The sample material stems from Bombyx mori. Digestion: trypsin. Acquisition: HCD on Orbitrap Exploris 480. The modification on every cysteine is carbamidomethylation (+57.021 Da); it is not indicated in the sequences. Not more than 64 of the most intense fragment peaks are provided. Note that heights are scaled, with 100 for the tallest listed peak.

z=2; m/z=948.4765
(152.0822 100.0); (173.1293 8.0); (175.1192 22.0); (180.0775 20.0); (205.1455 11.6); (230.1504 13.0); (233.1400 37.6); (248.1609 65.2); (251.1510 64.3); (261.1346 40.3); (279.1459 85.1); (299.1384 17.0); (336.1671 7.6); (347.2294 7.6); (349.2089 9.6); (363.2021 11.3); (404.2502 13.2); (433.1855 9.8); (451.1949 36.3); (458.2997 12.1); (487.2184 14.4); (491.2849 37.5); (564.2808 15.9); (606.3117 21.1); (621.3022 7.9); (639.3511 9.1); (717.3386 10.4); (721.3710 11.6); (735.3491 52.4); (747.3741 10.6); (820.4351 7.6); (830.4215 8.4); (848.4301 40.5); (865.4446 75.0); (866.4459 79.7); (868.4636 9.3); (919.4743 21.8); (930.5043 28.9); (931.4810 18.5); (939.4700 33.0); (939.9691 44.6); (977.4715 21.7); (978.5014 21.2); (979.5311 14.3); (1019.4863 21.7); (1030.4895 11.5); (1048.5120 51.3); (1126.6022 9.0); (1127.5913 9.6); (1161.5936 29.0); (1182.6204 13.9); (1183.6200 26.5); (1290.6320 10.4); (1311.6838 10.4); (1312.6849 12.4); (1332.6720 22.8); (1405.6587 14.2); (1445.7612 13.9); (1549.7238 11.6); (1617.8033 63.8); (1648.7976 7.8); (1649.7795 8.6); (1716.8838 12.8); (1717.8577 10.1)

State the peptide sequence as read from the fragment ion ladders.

Precursor (2+) at m/z 948.4765: neutral mass 1894.938 Da.

y series | from C-terminus | start H2O + H+ (19.018):
y2 248.1609: +229.1431 = a gap, perhaps K + T
y3 347.2294: +99.0685 = V
y4 404.2502: +57.0208 = G
y5 491.2849: +87.0347 = S
y6 606.3117: +115.0268 = D
y? 919.4743: +313.1626 = a stretch that the mass alone does not identify
y? 1332.6720: +413.1977 = a stretch that the mass alone does not identify
y? 1445.7612: +113.0892 = L/I
y? 1617.8033: +172.0421 = a gap, perhaps D + G
y? 1716.8838: +99.0805 = V
Difference between MH+ and the last y ion: 179.06 = H with the terminal +42.01

b series, read from the N-terminus, beginning at a proton (1.007):
b1 180.0775: +179.0702 = H with the terminal +42.01
b2 279.1459: +99.0684 = V
b3 336.1671: +57.0212 = G
b4 451.1949: +115.0278 = D
b5 564.2808: +113.0859 = L/I
b6 621.3022: +57.0214 = G
b7 735.3491: +114.0469 = N
b8 848.4301: +113.0810 = L/I
b9 977.4715: +129.0414 = E
b10 1048.5120: +71.0405 = A
b11 1161.5936: +113.0816 = L/I
b12 1290.6320: +129.0384 = E
b13 1405.6587: +115.0267 = D
b15 1549.7238: +144.0651 = a gap, perhaps G + S
b16 1648.7976: +99.0738 = V
Subtract the last b ion from the whole peptide (MH+, less water): 229.14 = a gap, perhaps K + T

Result: [+42.0106]-HVGDLGNLEALEDSGV[229.1431], incomplete where a mass is shown. L stands for leucine or isoleucine, which have the same mass.

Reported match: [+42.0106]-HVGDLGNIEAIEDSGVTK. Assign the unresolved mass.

229.1431 = TK (calculated 229.143)
The whole peptide comes to 1894.927 Da, against 1894.938 measured.

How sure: good, 85%
Fragment annotation: 248.1609 = y2+ | 347.2294 = y3+ | 404.2502 = y4+ | 491.2849 = y5+ | 606.3117 = y6+ | 919.4743 = y9+ | 1332.6720 = y13+ | 1445.7612 = y14+ | 1617.8033 = y16+ | 1716.8838 = y17+ | 180.0775 = b1+ | 279.1459 = b2+ | 336.1671 = b3+ | 451.1949 = b4+ | 564.2808 = b5+ | 621.3022 = b6+ | 735.3491 = b7+ | 848.4301 = b8+ | 977.4715 = b9+ | 1048.5120 = b10+ | 1161.5936 = b11+ | 1290.6320 = b12+ | 1405.6587 = b13+ | 1549.7238 = b15+ | 1648.7976 = b16+ | 230.1504 = y2-H2O+ | 261.1346 = b2-H2O+ | 433.1855 = b4-H2O+ | 717.3386 = b7-H2O+ | 830.4215 = b8-H2O+ | 1030.4895 = b10-H2O+ | 152.0822 = a1+ | 251.1510 = a2+ | 820.4351 = a8+ | 939.4700 = prec-H2O++ | 939.9691 = prec-NH3++